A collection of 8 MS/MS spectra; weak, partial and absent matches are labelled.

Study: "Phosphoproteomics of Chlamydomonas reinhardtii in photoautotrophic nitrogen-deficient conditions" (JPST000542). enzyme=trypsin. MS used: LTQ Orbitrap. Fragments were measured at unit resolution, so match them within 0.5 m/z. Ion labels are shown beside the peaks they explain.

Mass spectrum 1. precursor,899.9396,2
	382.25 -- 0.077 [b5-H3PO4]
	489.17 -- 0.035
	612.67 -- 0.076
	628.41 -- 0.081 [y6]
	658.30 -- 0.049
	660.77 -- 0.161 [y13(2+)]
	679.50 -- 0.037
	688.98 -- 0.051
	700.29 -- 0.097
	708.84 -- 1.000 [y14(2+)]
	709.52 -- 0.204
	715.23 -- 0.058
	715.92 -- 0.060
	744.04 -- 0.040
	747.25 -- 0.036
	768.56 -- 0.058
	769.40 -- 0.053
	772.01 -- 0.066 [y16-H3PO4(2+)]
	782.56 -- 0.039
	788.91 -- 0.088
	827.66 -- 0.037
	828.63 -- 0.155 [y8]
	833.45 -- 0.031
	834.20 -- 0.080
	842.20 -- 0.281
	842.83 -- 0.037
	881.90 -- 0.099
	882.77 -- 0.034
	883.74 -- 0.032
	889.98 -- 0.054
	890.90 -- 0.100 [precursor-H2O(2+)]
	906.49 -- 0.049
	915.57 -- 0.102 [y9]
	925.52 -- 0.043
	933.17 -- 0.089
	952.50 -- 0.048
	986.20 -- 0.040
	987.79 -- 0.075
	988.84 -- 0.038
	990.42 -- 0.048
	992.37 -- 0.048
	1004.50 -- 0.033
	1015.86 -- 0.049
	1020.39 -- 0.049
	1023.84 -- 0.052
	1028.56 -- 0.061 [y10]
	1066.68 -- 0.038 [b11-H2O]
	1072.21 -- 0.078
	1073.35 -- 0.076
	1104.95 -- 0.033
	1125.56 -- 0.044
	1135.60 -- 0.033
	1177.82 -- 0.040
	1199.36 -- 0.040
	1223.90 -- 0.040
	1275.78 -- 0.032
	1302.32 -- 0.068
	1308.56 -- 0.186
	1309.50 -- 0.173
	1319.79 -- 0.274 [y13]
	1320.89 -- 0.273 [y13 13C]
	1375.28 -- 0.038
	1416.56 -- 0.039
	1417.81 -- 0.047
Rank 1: TGGS[Phospho]PPPPLSISGPTPTR - high; T[Phospho]GGSPPPPLSISGPTPTR - very low
Localization is not certain.

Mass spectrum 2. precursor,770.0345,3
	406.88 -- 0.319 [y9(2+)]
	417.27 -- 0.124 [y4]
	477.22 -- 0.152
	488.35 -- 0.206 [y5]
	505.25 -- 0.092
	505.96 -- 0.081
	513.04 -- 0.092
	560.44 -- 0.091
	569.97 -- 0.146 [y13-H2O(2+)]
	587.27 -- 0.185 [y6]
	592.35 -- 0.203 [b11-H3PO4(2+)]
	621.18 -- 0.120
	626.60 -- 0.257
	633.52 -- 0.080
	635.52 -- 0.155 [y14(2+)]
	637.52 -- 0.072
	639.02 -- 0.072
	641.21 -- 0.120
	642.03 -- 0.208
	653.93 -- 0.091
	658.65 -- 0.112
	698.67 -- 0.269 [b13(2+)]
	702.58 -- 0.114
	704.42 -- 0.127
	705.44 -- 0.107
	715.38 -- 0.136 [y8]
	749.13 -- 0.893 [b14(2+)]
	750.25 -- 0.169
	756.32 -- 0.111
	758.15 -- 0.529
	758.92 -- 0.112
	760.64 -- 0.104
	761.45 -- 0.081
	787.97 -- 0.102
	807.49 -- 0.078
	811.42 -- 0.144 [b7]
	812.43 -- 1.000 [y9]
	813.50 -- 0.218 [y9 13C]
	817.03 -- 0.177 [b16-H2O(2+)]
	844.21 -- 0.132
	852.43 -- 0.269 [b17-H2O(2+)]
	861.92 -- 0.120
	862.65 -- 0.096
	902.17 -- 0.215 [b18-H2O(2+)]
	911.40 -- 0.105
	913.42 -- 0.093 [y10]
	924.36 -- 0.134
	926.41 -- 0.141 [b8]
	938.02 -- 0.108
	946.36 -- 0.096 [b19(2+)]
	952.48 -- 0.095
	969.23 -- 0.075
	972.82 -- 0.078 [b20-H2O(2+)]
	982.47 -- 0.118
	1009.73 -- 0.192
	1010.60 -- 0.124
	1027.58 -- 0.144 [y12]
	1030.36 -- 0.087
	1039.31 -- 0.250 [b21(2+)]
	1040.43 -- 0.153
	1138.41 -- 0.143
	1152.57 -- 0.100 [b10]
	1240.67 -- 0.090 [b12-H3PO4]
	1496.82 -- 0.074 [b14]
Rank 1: SAS[Phospho]RESLDILEGGTPGAVAANGR - low; S[Phospho]ASRESLDILEGGTPGAVAANGR - very low; SASRES[Phospho]LDILEGGTPGAVAANGR - very low
Localization is not certain.

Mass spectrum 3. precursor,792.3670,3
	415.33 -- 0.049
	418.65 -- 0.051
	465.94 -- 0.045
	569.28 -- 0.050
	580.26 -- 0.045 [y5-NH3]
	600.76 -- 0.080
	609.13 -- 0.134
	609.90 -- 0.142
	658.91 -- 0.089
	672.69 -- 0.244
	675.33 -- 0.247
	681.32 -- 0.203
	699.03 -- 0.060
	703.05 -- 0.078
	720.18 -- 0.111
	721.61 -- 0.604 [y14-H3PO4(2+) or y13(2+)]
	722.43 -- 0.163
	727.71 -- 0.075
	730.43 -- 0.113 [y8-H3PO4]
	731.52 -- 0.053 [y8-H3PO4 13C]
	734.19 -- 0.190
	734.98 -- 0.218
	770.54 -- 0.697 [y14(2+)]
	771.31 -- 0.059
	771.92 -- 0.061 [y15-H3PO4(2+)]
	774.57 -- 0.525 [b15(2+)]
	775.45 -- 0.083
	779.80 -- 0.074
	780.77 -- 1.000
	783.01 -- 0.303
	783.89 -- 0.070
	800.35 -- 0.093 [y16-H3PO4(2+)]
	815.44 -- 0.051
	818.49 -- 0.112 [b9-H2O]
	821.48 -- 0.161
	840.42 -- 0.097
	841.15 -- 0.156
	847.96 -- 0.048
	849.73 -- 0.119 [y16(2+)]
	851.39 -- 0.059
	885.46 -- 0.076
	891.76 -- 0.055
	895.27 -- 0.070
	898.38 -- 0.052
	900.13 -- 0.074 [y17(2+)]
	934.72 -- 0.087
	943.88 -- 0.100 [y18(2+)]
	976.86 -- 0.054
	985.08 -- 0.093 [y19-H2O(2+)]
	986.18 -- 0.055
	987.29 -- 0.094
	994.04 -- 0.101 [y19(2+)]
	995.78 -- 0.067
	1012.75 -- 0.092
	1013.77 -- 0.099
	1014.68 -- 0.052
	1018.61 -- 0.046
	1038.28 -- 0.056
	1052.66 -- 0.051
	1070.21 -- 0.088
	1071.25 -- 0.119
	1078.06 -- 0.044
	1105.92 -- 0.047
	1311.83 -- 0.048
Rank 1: LSSTTSTGTPPPPS[Phospho]RGSSVIAS[Phospho]K - very low; LSSTTSTGTPPPPS[Phospho]RGSS[Phospho]VIASK - very low; LSSTTSTGTPPPPSRGSS[Phospho]VIAS[Phospho]K - very low; LSSTTSTGTPPPPSRGS[Phospho]SVIAS[Phospho]K - very low
Localization is not certain.

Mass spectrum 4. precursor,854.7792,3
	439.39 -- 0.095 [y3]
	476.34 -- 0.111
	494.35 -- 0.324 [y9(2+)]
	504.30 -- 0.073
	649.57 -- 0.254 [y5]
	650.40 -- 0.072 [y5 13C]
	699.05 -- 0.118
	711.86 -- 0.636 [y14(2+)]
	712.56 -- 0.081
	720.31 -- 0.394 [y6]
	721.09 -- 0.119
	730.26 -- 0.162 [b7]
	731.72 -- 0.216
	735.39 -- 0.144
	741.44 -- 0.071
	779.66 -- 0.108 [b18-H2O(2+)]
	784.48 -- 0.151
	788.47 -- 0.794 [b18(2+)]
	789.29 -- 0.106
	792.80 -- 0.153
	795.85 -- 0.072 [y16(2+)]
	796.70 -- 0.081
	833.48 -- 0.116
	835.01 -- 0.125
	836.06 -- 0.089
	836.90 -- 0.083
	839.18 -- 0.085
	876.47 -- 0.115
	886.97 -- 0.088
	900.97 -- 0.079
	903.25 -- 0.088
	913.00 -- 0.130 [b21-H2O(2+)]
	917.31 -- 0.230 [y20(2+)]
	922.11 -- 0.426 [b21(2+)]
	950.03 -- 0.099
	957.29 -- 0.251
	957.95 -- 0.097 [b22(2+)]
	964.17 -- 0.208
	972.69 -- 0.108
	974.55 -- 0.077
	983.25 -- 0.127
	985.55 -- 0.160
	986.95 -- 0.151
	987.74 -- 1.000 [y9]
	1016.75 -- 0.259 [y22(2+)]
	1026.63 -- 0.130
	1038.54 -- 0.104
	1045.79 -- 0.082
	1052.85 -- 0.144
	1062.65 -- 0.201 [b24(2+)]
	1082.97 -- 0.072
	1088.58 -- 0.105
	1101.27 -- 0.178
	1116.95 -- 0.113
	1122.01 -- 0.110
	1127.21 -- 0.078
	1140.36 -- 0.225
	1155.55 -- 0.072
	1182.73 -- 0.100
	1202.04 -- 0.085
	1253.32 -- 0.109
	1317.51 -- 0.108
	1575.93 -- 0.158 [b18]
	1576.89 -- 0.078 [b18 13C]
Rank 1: FVNVAAQGAGGPAPPGALPAVAPLS[Phospho]PR - high

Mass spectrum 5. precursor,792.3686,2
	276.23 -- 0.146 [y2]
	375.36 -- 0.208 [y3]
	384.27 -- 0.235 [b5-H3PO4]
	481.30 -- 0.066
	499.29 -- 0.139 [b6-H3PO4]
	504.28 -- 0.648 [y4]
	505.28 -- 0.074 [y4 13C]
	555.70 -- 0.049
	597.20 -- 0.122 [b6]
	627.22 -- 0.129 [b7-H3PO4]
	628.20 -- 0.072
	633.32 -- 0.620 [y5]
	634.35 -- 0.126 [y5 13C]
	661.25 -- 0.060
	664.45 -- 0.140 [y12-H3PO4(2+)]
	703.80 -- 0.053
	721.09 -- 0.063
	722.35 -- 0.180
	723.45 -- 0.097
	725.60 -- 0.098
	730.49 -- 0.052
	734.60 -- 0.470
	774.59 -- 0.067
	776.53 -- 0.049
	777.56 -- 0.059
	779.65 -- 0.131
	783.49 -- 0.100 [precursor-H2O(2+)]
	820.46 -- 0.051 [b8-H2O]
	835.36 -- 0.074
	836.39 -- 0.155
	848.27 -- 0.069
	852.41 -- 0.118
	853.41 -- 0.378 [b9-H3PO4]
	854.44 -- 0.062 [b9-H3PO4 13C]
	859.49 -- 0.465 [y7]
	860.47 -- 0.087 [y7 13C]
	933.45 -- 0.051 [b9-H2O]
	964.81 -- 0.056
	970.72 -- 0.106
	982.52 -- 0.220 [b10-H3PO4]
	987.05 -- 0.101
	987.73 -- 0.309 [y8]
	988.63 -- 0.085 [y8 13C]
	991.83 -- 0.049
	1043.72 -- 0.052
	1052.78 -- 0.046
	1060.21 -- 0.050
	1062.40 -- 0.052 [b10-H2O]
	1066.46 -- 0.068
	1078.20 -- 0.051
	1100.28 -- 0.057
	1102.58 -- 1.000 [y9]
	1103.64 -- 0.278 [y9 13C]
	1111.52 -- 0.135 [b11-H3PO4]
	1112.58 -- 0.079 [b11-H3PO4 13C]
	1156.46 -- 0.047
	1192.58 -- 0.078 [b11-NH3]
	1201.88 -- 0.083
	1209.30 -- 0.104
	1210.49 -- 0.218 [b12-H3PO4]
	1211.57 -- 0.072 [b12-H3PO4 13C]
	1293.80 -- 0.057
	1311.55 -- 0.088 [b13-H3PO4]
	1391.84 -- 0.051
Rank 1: TGGS[Phospho]VDQLLEEVTR - moderate; T[Phospho]GGSVDQLLEEVTR - very low
Localization is not certain.

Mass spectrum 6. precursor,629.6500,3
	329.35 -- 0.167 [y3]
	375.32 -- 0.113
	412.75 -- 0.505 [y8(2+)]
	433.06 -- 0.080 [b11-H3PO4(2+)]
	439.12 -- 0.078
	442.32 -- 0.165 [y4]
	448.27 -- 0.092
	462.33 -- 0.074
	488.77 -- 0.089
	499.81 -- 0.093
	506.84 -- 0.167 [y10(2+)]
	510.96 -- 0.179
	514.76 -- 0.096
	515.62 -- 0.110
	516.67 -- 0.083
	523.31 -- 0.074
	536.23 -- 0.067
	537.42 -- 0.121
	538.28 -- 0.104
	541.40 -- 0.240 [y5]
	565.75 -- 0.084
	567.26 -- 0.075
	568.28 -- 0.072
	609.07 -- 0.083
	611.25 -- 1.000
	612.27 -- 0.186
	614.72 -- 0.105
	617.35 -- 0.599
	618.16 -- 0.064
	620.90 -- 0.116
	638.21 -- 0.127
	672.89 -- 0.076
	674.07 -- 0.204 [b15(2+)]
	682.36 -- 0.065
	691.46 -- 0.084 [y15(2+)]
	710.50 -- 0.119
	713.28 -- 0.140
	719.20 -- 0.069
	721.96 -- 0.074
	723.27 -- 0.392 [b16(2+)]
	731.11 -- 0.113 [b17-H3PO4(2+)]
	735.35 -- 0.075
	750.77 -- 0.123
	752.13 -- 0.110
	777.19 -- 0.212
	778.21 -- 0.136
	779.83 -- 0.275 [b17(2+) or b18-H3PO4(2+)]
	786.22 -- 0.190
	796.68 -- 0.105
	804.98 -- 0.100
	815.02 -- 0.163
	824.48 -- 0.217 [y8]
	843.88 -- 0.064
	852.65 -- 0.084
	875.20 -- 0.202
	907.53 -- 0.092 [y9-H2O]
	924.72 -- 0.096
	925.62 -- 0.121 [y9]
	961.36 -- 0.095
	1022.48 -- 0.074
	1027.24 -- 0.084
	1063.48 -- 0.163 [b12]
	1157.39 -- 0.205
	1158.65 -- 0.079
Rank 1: S[Phospho]LPGAGGGVVSTPGEVLPGR - high

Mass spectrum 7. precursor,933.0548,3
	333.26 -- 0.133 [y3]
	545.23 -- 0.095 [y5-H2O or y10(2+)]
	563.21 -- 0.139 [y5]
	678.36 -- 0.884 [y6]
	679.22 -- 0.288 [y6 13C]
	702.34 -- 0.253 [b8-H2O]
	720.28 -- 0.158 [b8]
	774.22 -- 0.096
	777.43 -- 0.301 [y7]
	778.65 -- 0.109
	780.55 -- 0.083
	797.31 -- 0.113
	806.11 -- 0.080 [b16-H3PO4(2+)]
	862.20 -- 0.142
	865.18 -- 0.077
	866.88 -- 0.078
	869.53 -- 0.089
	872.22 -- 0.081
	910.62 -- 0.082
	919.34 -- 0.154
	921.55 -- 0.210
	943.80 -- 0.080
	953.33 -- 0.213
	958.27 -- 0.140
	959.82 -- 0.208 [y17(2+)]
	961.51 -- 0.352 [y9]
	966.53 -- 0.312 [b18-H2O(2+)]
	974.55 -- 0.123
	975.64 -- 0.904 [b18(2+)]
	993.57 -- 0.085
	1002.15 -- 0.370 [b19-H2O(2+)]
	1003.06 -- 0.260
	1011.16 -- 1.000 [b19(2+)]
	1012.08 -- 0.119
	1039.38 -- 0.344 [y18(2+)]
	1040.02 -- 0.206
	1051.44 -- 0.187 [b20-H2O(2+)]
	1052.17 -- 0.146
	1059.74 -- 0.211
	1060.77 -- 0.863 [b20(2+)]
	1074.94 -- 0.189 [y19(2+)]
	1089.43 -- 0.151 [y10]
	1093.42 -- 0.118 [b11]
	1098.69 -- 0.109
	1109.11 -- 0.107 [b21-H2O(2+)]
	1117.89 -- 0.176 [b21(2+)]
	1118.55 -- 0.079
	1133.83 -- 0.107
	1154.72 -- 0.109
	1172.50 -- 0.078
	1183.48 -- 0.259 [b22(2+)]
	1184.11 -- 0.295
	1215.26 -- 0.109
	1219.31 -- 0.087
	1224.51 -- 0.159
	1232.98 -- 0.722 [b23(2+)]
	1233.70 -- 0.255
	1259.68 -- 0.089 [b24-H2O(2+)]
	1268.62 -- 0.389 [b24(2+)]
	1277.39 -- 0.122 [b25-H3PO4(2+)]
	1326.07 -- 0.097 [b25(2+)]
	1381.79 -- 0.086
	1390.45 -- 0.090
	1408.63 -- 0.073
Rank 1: TASC[Carbamidomethyl]AGTAC[Carbamidomethyl]VNS[Phospho]FGDEQLAVDMVADK - high

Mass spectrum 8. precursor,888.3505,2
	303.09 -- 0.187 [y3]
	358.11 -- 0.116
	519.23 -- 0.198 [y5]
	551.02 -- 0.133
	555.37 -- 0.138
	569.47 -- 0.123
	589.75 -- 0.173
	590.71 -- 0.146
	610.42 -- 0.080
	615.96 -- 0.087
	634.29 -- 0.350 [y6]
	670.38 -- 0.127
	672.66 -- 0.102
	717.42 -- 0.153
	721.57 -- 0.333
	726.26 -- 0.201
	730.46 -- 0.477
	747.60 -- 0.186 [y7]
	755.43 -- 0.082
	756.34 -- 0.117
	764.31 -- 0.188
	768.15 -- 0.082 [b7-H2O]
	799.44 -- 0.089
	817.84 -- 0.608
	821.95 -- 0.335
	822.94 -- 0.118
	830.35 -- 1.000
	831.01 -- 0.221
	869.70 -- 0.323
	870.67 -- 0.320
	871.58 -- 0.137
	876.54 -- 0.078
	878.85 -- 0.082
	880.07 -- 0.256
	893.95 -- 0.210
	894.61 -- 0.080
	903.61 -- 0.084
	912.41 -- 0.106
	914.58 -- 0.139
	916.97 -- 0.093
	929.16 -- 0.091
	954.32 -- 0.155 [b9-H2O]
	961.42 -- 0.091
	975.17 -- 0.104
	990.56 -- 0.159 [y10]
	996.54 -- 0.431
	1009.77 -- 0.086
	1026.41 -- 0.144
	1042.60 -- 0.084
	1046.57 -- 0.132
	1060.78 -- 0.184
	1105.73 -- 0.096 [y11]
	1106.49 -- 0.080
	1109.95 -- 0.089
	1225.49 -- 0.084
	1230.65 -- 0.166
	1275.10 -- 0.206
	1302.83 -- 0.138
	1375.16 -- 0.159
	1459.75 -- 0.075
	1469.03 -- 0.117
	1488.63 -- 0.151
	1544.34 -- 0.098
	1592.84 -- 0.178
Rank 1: VTS[Phospho]TSDDEGGLDTDAGR - very low; VTSTS[Phospho]DDEGGLDTDAGR - very low; VT[Phospho]STSDDEGGLDTDAGR - very low; VTST[Phospho]SDDEGGLDTDAGR - very low
Localization is not certain.